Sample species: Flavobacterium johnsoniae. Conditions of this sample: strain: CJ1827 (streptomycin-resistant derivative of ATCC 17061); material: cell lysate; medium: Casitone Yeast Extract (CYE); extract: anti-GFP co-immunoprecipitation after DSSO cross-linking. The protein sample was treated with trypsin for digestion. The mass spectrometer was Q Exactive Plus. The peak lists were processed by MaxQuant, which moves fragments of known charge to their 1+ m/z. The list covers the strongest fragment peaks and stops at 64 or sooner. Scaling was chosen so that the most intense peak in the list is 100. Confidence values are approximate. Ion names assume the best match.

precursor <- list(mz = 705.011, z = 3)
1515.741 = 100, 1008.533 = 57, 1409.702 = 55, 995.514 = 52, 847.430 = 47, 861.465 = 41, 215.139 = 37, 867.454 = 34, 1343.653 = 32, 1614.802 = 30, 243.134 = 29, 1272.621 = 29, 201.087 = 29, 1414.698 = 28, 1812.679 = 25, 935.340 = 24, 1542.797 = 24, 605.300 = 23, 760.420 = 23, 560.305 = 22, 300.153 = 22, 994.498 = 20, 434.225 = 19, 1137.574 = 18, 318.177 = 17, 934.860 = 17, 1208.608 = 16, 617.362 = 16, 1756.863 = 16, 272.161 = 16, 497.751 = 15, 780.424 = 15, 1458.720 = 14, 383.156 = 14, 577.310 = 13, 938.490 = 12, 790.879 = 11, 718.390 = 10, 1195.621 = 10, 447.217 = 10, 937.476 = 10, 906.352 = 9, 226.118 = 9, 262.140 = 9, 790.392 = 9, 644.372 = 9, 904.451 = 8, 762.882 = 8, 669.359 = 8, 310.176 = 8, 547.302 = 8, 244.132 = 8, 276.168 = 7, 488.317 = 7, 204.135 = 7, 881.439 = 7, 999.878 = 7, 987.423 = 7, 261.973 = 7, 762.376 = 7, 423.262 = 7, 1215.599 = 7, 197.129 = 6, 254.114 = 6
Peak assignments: 276.168 -> y2 +TR, 488.317 -> y4 +VL, 617.362 -> y5 +E, 780.424 -> y6 +Y, 867.454 -> y7 +S, 434.225 -> y7(2+), 938.490 -> y8 +A, 995.514 -> y9 +G, 1195.621 -> y11 +SL, 987.423 -> b10-18
Candidate peptides:
1) (+57.02)-VGDAAQM(+15.99)TASLGASYEVLTR (outside chance, 20%)
2) VGD(+57.02)AAQM(+15.99)TASLGASYEVLTR (outside chance, 15%)
Positional isomers that this scan does not fully resolve.